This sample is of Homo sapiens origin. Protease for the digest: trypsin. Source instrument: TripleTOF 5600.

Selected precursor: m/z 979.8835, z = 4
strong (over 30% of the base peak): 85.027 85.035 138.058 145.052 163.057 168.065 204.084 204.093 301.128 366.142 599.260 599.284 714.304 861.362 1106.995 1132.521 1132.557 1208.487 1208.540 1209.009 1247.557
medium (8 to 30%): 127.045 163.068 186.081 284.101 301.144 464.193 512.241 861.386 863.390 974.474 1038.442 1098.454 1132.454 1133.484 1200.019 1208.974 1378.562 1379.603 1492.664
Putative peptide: YHYNGSLMDGTLFDSSYSR carrying about 1703 Da of N-glycan of unsettled composition, taking the precursor as the M+1 isotope peak
Reliability: 90%
Other contenders: none close
Observed mass: 3915.505 Da
Labelled peaks: Y1++ at 1208.540, y6 at 714.304, Y0++ at 1106.995, y7 at 861.362, HexNAc oxonium at 204.084, b2 at 301.128, y5 at 599.284, y10 at 1132.521, HexHexNAc oxonium at 366.142, y11 at 1247.557, HexNAc-2H2O oxonium at 168.065, y4 at 512.241, b3 at 464.193, y8 at 974.474